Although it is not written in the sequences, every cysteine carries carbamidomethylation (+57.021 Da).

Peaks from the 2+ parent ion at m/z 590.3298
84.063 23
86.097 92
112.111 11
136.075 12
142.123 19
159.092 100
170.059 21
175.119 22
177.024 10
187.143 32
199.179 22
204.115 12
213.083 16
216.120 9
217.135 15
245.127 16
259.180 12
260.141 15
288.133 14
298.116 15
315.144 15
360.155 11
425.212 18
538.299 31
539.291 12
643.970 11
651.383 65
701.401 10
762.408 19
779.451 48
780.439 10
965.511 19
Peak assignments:
175.119,y1 +R
425.212,y3 +YS
538.299,y4 +I
651.383,y5 +L
779.451,y6 +Q
965.511,y7 +W
245.127,y2-NH3
762.408,y6-NH3
187.143,a2
260.141,int(TW-CO)
288.133,int(TW)
315.144,int(WQ)
86.097,imm. L/I
136.075,imm. Y
159.092,imm. W
Interpretation: ITWQLIYSR
Conf.: very strong
Formula: C56H86N14O14; Error: +0.2 ppm; Share of listed intensity explained: 68%; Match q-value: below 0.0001; Protein match: Capsular polysaccharide biosynthesis protein (SP_0103, A0A0H2UMZ0); Protein positions: 134-142; Residues whose order the peaks leave open: I1-T2, Y7-S8

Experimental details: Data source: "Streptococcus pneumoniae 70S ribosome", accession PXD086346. Organism(s): Streptococcus pneumoniae TIGR4. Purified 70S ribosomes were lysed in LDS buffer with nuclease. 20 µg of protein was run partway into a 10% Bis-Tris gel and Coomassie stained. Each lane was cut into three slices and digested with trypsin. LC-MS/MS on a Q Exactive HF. Sample details: strain: TIGR4; material: purified 70S ribosome; genotype: wild type; extract: in-gel trypsin digest, three gel slices. Digestion protease: trypsin. The instrument used was Q Exactive HF.